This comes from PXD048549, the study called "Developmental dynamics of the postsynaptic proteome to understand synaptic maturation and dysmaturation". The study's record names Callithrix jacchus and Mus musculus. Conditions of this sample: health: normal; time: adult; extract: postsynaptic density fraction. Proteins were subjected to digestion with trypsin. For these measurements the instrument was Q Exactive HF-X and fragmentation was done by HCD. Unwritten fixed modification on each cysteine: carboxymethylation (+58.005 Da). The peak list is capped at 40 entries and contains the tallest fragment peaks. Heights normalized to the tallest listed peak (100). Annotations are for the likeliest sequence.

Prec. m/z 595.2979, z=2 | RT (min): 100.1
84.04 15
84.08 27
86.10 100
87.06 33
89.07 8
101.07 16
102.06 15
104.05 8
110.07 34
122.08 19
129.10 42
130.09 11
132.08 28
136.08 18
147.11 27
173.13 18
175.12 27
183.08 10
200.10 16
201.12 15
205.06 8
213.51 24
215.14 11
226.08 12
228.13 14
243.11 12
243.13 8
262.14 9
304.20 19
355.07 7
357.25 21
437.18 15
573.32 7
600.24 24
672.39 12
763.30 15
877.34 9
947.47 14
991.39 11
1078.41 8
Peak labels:
* 147.11 = y1
* 357.25 = y3
* 573.32 = y5
* 672.39 = y6
* 947.47 = y9
* 243.11 = b2
* 129.10 = y1-H2O
* 130.09 = y1-NH3
* 226.08 = b2-NH3
* 600.24 = b6-NH3
* 87.06 = a1
* 84.04 = imm(E-H2O)
* 84.08 = imm(K-NH3)
* 86.10 = imm(L/I)
* 101.07 = imm(Q)
* 102.06 = imm(E)
* 104.05 = imm(M)
Suggested sequence: NQGSMVSEPIK
Probability: 0.99
Alternatives: none in contention
Mods: none
Chemical formula: C49H84N14O18S
Theoretical neutral mass: 1188.5809 Da
Error: +0.3 ppm
Matched intensity: 53%
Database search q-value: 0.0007
Residues whose order the peaks leave open: N1-Q2, G3-M5, S7-E8, P9-I10